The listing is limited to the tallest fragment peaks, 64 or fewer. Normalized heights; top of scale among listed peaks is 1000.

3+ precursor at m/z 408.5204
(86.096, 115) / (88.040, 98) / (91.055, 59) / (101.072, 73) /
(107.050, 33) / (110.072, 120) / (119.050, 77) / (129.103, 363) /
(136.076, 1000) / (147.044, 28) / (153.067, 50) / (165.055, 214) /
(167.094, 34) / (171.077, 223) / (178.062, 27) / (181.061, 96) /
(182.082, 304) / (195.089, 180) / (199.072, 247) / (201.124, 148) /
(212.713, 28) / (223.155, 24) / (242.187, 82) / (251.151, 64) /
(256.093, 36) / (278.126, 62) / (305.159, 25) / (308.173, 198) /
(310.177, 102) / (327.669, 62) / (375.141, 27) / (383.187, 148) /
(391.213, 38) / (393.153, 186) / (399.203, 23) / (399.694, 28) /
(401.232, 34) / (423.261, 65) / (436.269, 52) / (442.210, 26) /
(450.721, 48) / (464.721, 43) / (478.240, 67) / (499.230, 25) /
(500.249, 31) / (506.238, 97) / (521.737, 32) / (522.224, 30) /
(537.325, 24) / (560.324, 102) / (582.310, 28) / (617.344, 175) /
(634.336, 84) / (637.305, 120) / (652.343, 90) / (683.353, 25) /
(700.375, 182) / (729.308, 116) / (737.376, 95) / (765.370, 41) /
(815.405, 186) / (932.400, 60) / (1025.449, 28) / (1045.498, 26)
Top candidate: DLDRHQYNY
Estimated confidence: 99%
Runners-up: -
PTMs: none
Elemental formula: C53H74N16O18
Theoretical neutral mass: 1222.5367 Da
Precursor error: +2.2 ppm
Share of listed intensity explained: 37%
From protein: Volume-regulated anion channel subunit LRRC8A (LRRC8A, Q8IWT6)
Location: 100-108
Taxon: Homo sapiens
Precursor neutral mass: 1222.539 Da
Residues whose order the peaks leave open: D1-R4
Identified fragments:
Imm-Y 136.076
y1 182.082
b6++ 383.187
a2 201.124
b5 637.305
Imm-H 110.072
Imm-L/I 86.096
a1 88.040
a6 737.376
Imm-Q 101.072
b7++ 464.721
b6 765.370
b8++ 521.737
b4 500.249
b8-NH3 1025.449

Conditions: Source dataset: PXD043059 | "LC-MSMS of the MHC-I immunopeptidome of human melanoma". Sample source (organism): Homo sapiens. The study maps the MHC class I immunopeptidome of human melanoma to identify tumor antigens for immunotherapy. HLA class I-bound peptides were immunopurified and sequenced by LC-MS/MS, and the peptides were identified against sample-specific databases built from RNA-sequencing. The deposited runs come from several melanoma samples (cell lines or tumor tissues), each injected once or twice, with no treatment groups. These are peptides measured without any protease digest. Spectrometer: orbitrap.